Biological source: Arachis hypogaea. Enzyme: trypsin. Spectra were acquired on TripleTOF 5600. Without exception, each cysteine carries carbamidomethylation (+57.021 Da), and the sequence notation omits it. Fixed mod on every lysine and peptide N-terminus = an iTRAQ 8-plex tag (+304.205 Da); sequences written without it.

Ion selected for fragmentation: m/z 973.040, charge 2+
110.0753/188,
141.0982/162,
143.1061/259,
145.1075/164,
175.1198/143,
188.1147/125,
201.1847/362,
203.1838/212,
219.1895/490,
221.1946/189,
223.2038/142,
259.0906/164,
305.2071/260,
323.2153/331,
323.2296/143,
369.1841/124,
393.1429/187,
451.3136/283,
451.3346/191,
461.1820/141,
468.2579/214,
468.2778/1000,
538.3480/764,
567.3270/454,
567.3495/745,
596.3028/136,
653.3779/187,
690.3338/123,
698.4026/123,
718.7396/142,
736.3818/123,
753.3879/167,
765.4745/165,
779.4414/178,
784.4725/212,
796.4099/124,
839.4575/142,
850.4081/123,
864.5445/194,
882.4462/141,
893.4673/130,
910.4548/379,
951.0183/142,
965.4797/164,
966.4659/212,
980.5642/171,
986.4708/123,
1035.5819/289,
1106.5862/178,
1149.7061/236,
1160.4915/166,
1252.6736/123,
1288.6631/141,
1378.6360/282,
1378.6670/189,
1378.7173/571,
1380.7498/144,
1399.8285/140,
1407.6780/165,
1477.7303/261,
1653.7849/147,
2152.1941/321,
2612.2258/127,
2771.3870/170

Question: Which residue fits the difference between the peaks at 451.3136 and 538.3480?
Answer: The observed gap, 87.0344, agrees with the residue mass of serine (S), 87.0320.

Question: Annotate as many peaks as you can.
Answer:
b(1)	468.2778
y(2)	538.3480
b(2)	567.3495
y(9)	1378.7173
b(5)	910.4548
y(6)	1035.5819
y(1)	451.3136
y(3)	653.3779
b(7)	1106.5862
b(9)	1407.6780
y(4)	839.4575

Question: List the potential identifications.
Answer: YVPDMPVWDSK (confidence 0.99)

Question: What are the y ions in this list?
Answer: y1, y2, y3, y4, y6 and y9.

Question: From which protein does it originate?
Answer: Cyclase family protein (Ahy_A09g042167, A0A445BEY7), residues 350 to 360 (not unique: other genes encoding it, 3).